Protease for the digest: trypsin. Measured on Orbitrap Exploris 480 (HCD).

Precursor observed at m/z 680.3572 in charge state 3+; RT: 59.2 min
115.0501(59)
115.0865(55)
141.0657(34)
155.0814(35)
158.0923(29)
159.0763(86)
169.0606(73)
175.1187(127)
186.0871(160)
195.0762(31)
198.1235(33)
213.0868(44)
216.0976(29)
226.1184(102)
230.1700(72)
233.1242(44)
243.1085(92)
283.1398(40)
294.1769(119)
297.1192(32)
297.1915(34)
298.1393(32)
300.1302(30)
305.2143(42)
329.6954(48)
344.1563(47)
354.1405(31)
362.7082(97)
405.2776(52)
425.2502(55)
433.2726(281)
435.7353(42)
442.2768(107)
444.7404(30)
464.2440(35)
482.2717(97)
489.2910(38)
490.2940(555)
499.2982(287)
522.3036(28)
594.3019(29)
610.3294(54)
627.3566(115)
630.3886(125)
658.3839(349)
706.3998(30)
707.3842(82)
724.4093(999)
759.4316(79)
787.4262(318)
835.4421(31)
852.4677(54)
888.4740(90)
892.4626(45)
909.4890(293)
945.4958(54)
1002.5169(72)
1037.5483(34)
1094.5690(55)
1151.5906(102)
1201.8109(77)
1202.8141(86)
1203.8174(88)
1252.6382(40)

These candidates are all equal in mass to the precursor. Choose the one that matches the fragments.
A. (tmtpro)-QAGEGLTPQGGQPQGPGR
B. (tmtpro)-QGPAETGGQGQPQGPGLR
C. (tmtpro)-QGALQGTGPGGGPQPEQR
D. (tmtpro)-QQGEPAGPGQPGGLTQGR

B.

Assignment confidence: confident, 99%
Ion assignments:
115.0501	int(GG)
141.0657	int(TG-H2O)
155.0814	int(GP)
158.0923	y1-NH3
159.0763	int(TG)
175.1187	y1
186.0871	int(GQ)
198.1235	int(QP-CO)
216.0976	int(TGG)
226.1184	int(QP)
243.1085	int(GGQ)
283.1398	int(GQP)
298.1393	int(PAE)
300.1302	int(GGQG)
305.2143	cleaved tag
344.1563	int(TGGQ)
362.7082	y7++
405.2776	a1
425.2502	y4-NH3
433.2726	b1
442.2768	y4
482.2717	y5-NH3
490.2940	b2
499.2982	y5
610.3294	y6-NH3
627.3566	y6
630.3886	a4
658.3839	b4
707.3842	y7-NH3
724.4093	y7
759.4316	a5
787.4262	b5
835.4421	y8-NH3
852.4677	y8
888.4740	b6
892.4626	y9-NH3
909.4890	y9
945.4958	b7
1002.5169	b8
1037.5483	y10
1094.5690	y11
1151.5906	y12
1252.6382	y13